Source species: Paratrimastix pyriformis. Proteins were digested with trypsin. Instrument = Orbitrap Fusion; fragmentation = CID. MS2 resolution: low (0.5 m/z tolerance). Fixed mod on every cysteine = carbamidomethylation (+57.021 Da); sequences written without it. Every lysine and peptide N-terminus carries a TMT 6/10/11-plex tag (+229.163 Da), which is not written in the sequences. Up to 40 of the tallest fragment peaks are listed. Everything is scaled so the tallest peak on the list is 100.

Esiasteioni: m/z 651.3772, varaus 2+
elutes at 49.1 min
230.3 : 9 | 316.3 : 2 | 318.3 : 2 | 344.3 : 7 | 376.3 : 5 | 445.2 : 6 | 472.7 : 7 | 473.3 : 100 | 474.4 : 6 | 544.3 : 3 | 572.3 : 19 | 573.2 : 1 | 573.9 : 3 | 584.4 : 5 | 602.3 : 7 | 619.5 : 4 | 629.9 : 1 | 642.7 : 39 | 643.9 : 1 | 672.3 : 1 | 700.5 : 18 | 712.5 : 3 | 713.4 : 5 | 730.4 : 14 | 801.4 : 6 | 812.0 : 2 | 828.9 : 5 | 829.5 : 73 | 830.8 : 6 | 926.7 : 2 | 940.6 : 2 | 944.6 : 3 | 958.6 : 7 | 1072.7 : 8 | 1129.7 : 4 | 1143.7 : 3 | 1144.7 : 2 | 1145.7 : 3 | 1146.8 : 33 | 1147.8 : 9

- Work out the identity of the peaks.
  376.3 -> y1 +K | 473.3 -> y2 +P | 602.3 -> y3 +E | 730.4 -> y4 +Q | 829.5 -> y5 +V | 958.6 -> y6 +E | 344.3 -> b1 +N | 572.3 -> b3 +EV | 700.5 -> b4 +Q | 584.4 -> y3-H2O | 712.5 -> y4-H2O | 713.4 -> y4-NH3 | 940.6 -> y6-H2O | 316.3 -> a1 | 445.2 -> a2 | 544.3 -> a3 | 801.4 -> a5 | 642.7 -> prec-H2O^2+ | 474.4 -> y2 isotope | 573.2 -> b3 isotope

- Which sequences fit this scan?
  1. NEVQEPK [99%]

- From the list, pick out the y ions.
  y1, y2, y3, y4, y5 and y6.

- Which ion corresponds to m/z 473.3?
  The ion y2 accounts for m/z 473.3: the last 2 residues (PK), charge 1+.